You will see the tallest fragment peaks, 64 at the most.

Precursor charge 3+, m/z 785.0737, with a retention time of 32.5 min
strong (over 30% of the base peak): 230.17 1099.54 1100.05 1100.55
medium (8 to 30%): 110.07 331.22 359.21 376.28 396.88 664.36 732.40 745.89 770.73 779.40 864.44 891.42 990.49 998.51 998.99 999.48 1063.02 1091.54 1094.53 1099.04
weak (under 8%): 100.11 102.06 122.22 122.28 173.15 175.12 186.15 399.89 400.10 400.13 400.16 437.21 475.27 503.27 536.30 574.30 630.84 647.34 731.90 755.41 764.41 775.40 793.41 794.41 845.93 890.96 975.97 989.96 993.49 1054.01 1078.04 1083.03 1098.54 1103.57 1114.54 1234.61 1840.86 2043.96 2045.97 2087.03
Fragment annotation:
- 230.17: cleaved tag
- 891.42: b7
- 779.40: precursor-NH3+++
- 359.21: b1
- 376.28: y1
- 864.44: y5
- 990.49: b8
- 331.22: a1
- 664.36: y3
- 1094.53: y7
- 731.90: y10++
- 536.30: y2
- 574.30: b4
- 503.27: b3
- 775.40: y4-H2O
- 102.06: imm(E)
- 993.49: y6
- 475.27: a3
- 647.34: y3-NH3
- 793.41: y4
What it could be: {"(tmt)-EGSASTEVLRTEAEQC(cam)K(tmt)": 0.99}
PTMs: a TMT 6/10/11-plex tag on the N-terminus, carbamidomethylation on C16 and a TMT 6/10/11-plex tag on K17; Elemental formula: C91[13C]8H167N25[15N]2O36S; Mass error: -0.2 ppm; Matched intensity: 33%; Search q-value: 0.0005; Order taken from the database: G2-S3, S5-E7, L9-R10

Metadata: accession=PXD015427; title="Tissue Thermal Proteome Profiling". Organism(s): Rattus norvegicus. Digest: trypsin. Acquisition details: instrument Q Exactive, fragmentation HCD.